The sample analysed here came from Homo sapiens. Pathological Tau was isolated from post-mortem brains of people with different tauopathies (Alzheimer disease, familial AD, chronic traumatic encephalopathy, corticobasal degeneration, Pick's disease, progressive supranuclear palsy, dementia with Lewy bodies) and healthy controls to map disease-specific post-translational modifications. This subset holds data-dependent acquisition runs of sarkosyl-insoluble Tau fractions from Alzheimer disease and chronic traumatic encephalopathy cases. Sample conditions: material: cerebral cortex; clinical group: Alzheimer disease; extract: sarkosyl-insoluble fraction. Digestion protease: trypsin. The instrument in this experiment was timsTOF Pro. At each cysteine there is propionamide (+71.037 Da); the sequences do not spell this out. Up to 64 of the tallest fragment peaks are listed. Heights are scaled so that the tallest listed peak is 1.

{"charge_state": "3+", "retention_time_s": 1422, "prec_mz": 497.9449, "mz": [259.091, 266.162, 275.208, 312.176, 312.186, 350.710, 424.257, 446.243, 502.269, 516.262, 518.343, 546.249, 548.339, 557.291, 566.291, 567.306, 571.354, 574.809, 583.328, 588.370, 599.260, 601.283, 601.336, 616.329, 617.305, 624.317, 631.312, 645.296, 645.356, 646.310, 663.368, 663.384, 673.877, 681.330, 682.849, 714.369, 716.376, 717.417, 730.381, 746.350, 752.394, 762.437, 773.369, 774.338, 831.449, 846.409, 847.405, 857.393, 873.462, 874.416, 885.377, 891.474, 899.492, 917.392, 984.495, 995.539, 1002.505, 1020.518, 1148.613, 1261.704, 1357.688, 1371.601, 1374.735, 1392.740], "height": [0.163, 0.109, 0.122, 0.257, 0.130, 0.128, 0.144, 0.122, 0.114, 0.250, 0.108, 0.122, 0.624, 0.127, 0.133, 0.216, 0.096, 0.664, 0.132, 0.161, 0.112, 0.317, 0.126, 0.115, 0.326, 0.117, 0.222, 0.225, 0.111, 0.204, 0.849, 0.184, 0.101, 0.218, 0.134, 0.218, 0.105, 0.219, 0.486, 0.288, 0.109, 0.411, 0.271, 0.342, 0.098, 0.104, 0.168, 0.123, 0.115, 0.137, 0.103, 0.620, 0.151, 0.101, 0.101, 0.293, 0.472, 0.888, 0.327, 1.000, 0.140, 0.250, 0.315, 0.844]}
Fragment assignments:
275.208,y2
548.339,y5
663.368,y6
762.437,y7
891.474,y8
446.243,y8++
1020.518,y9
1148.613,y10
574.809,y10++
1261.704,y11
1392.740,y12
601.336,b5
730.381,b6
516.262,b9++
266.162,y5-NH3++
645.356,y6-H2O
873.462,y8-H2O
1002.505,y9-H2O
566.291,y10-NH3++
1374.735,y12-H2O
583.328,b5-H2O
259.091,int EE
502.269,int MIKE
Rank 1: VMIKEEVDSSVKK
Assignment confidence: almost certain, 99%
Mods: none; Molecular formula: C64H114N16O22S; Monoisotopic mass: 1490.8014 Da; Precursor error: +7.7 ppm; Matched intensity: 56%; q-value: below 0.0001; From protein: SPATS2-like protein (SPATS2L, Q9NUQ6); Residues whose order the peaks leave open: S10-V11